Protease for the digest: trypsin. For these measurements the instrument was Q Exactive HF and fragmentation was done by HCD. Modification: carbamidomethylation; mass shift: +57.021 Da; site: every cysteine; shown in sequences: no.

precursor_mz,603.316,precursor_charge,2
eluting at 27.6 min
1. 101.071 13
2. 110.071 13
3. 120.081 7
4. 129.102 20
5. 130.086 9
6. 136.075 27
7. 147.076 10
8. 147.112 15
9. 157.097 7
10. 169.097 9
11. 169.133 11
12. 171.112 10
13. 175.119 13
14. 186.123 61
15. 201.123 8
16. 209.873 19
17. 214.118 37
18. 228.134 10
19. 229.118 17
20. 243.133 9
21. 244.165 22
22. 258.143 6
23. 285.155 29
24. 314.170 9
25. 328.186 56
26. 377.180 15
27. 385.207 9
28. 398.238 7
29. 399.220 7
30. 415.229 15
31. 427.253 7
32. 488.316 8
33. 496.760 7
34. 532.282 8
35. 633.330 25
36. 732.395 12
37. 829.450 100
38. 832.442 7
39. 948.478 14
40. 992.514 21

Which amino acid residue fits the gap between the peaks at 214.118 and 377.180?
For a gap of 163.062, the match is tyrosine (Y), with residue mass 163.063.

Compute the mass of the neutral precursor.
1204.617 Da, obtained as 2 × (m/z − 1.00728).

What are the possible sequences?
- NVYPVTGSGVGR, 99%

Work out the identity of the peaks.
ion	m/z
y_9	829.45
a_2	186.12
b_2	214.12
immonium Y	136.08
y_7	633.33
y_10	992.51
int. GV-28	129.10
y_9^2	415.23
b_3	377.18
y_1	175.12
y_8	732.40
y_6	532.28
int. VT	201.12
y_10^2	496.76
int. GV	157.10
int. VTG	258.14

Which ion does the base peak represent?
m/z 829.450 corresponds to y_9, i.e. the last 9 residues (PVTGSGVGR), charge 1+.

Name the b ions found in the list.
b2 and b3.

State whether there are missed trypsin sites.
It has none.